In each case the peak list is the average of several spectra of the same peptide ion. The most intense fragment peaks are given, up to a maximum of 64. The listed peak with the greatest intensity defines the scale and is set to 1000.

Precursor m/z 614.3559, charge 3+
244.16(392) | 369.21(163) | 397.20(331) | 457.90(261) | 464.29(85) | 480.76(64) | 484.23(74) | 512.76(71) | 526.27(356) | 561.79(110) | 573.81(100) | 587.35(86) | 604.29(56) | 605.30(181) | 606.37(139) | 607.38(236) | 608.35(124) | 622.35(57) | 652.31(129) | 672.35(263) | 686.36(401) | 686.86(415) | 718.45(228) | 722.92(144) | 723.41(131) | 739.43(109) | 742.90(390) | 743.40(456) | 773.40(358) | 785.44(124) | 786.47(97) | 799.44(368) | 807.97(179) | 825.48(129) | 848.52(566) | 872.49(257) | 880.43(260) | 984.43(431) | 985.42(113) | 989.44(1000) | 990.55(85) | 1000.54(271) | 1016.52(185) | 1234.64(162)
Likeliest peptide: PEGIKPEEIGALHLIPK (very strong)
Modified residues: none
Chemical formula: C85H141N21O24
Bonds covered: 10 of 16
From protein: Phospholipase D alpha 1 (PLD1, Q43270)
Position in protein: 535-551
Protein's organism: Zea mays
Peak identities: 848.52 [y8] | 743.40 [b14^2 13C] | 686.86 [b13^2 13C] | 686.36 [b13^2] | 244.16 [y2] | 742.90 [b14^2] | 799.44 [b15^2] | 397.20 [b4] | 880.43 [b8] | 872.49 [y16^2] | 607.38 [y5] | 807.97 [y15^2] | 369.21 [a4] | 1234.64 [b12] | 722.92 [y13^2] | 723.41 [y13^2 13C] | 608.35 [prec-18^3] | 484.23 [internal KPEE] | 622.35 [b6]

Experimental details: The analysed material came from Zea mays. Fragmentation: CID.